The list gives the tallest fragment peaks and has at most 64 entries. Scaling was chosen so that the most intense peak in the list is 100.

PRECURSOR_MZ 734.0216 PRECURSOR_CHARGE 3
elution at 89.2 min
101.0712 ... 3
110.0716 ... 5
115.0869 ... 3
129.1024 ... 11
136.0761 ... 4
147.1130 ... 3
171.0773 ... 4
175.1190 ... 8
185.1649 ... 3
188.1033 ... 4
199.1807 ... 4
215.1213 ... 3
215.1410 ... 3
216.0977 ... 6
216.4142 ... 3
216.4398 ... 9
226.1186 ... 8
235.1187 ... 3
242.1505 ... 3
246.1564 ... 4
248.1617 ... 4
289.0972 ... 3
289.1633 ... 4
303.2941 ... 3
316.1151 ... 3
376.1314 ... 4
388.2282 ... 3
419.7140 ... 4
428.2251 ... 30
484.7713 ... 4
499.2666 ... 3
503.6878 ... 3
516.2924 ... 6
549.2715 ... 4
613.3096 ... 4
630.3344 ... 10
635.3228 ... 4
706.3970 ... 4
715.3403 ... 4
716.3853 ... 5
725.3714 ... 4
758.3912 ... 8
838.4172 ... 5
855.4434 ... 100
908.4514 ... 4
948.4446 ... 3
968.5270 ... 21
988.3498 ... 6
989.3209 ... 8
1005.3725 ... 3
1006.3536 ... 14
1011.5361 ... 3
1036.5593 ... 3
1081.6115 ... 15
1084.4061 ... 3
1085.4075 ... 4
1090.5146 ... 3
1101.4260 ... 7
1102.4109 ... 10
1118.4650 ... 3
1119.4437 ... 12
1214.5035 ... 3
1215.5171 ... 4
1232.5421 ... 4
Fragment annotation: y1 175.12, y2 289.16, y3 388.23, y4 516.29, y5 630.33, y6 758.39, y7 855.44, y7++ 428.23, y8 968.53, y8++ 484.77, y9 1081.61, b2 216.10, b9 1006.35, b10 1119.44, y4-NH3 499.27, y5-NH3 613.31, y7-NH3 838.42, y7-NH3++ 419.71, b9-H2O 988.35, b9-NH3 989.32, b10-H2O 1101.43, b10-NH3 1102.41, b11-H2O 1214.50, a2 188.10, PQ internal 226.12, QI internal 242.15, C(cam)Q internal 289.10, SC(cam)Q internal 376.13, Imm-Q 101.07, b11-H2O isotope 1215.52
Best candidate: NTNDAN(deam)SC(cam)QIIIPQNQVNR, 50% / NTN(deam)DANSC(cam)QIIIPQNQVNR, 40% / N(deam)TNDANSC(cam)QIIIPQNQVNR, 5%
Observed mass: 2199.043 Da

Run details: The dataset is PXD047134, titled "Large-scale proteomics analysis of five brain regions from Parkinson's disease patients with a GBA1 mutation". The specimen is from Homo sapiens. The sample: material: brain tissue; clinical group: control. Proteolysis was carried out with trypsin. Precursors were fragmented using HCD; instrument: Q Exactive HF.